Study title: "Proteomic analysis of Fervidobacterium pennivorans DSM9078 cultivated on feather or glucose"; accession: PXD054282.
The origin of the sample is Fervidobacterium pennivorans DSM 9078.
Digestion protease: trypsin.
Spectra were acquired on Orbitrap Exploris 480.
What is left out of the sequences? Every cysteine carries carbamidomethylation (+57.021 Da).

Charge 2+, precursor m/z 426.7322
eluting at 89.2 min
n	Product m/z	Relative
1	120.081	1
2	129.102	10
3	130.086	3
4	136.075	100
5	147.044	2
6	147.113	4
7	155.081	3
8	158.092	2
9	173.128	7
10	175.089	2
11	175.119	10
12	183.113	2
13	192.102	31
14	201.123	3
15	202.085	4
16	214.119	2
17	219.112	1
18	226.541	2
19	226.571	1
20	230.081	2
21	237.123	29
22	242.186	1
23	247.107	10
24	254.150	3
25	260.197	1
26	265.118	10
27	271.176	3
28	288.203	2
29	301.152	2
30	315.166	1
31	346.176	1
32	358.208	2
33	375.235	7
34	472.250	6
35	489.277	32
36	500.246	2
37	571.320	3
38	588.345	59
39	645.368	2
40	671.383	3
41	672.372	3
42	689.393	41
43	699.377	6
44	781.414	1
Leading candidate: YTVNSLR
Confidence: very strong
Precursor mass error: -0.3 ppm; Matched intensity: 80%; Backbone bonds with an ion: 6 of 6; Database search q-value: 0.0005; Source protein: ABC-type dipeptide transport system, periplasmic component (Ferpe_1837, H9UEE5); Observed mass: 851.450 Da; Cleavage: one end was not made by the enzyme
Fragment annotation: [(175.119, "y_1"), (288.203, "y_2"), (375.235, "y_3"), (489.277, "y_4"), (588.345, "y_5"), (689.393, "y_6"), (265.118, "b_2"), (158.092, "y_1-NH3"), (271.176, "y_2-NH3"), (358.208, "y_3-NH3"), (472.250, "y_4-NH3"), (571.320, "y_5-NH3"), (671.383, "y_6-H2O"), (672.372, "y_6-NH3"), (247.107, "b_2-H2O"), (346.176, "b_3-H2O"), (237.123, "a_2"), (173.128, "internal TV-CO"), (183.113, "internal TV-H2O"), (201.123, "internal TV"), (214.119, "internal VN"), (301.152, "internal VNS"), (315.166, "internal TVN"), (136.075, "imm. Y")]